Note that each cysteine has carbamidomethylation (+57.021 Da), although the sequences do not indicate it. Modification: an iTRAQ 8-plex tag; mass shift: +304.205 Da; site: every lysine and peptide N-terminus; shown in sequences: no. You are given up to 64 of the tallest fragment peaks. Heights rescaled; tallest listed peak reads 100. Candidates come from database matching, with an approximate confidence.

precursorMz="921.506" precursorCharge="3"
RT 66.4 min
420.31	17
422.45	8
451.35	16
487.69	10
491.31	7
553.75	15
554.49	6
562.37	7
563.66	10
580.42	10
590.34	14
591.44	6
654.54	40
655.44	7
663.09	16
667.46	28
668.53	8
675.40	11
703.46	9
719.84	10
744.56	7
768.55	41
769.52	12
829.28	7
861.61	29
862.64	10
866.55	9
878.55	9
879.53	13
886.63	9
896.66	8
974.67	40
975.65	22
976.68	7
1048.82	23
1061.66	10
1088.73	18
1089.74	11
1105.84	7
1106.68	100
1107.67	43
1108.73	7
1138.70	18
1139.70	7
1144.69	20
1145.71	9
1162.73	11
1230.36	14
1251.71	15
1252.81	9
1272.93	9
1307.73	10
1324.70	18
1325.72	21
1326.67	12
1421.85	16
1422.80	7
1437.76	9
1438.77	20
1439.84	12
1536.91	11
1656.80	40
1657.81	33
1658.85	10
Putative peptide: ELQSVLSTYLW(diox)PLQTSEK - 90%
Mods: dioxidation on W11 | Calculated monoisotopic mass: 2761.4999 Da | Explained intensity: 77% | Protein match: Rho guanine nucleotide exchange factor 7 (Arhgef7, O55043) | Position in protein: 111-128 | Neutral mass: 2761.496 Da | Order not fixed by the main ion series: E1-Q3, S4-V5, P12-L13
Peak assignments: {"451.35": "y(1)", "553.75": "y(7) 2+", "562.37": "y(2)-H2O", "580.42": "y(2)", "654.54": "b(9)-H2O 2+", "663.09": "y(8) 2+", "667.46": "y(3)", "668.53": "y(3) isotope", "675.40": "b(3)", "719.84": "b(10) 2+ or y(9) 2+", "744.56": "b(4)-H2O", "768.55": "y(4)", "769.52": "y(4) isotope", "829.28": "b(11) 2+", "861.61": "b(5)", "862.64": "b(5) isotope", "878.55": "y(5)-H2O", "879.53": "y(5)-NH3", "896.66": "y(5)", "974.67": "b(6)", "975.65": "b(6) isotope", "1048.82": "b(15) 2+", "1061.66": "b(7)", "1088.73": "y(7)-H2O", "1089.74": "y(7)-H2O isotope", "1106.68": "y(7)", "1107.67": "y(7) isotope", "1144.69": "b(8)-H2O", "1162.73": "b(8)", "1307.73": "y(8)-NH3 or b(9)-H2O", "1324.70": "y(8)", "1325.72": "b(9)", "1326.67": "b(9) isotope", "1421.85": "b(10)-NH3", "1422.80": "b(10)-NH3 isotope", "1437.76": "y(9)", "1438.77": "b(10)", "1439.84": "b(10) isotope", "1656.80": "b(11)", "1657.81": "b(11) isotope"}

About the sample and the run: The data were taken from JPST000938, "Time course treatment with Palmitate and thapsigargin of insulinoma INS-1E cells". This sample is of Rattus rattus origin. Proteolytic enzyme: trypsin. Run on LTQ Orbitrap Velos, fragmented with CID. Low-resolution MS/MS; allow 0.5 m/z on fragment masses.